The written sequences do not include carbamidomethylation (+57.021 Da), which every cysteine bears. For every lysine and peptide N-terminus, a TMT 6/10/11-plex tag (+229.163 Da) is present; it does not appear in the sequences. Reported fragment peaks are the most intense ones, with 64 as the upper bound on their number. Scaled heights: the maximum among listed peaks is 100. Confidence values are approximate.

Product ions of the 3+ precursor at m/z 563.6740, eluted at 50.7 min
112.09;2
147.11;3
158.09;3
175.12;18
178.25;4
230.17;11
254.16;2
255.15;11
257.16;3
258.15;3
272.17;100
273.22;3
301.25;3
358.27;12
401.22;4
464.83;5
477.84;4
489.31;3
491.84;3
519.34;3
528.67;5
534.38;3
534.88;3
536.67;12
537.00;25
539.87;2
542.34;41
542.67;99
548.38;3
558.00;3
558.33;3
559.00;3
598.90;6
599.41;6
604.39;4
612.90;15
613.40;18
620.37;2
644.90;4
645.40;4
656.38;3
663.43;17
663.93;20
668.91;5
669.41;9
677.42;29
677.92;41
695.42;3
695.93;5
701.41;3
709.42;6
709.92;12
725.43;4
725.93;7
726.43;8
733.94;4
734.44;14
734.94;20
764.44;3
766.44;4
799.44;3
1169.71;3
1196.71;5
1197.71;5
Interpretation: RKM(ox)GVIEEPR (good, 90%)
Modified residues: oxidation on M3
Chemical formula: C67[13C]8H131N19[15N]2O20S
Theoretical neutral mass: 1687.9809 Da
Error: +11.4 ppm
Intensity explained: 31%
Cleavages seen: 4 of 9
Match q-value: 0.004
Protein match: 4Fe-4S ferredoxin-type domain-containing protein (Dhaf_3083, B8G045)
Position in protein: 615-624
Measured neutral mass: 1688.000 Da
Annotation:
175.12: y1
272.17: y2
401.22: y3
799.44: y7
644.90: b7++
709.42: b8++
158.09: y1-NH3
254.16: y2-H2O
255.15: y2-NH3
542.34: precursor-CH4SO+++
558.00: precursor-NH3+++
112.09: immonium R-NH3
230.17: whole tag
558.33: precursor-NH3+++ iso1
645.40: b7++ iso1

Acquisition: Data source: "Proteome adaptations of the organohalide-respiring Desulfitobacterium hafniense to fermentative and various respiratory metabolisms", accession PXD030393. The sample was obtained from Desulfitobacterium hafniense DCB-2. Sample details: strain: DCB-2; material: cells; extract: OFF-Gel peptide fraction; fraction: 11. Proteolysis was carried out with trypsin. Instrument: Orbitrap Fusion Lumos (fragmentation by HCD).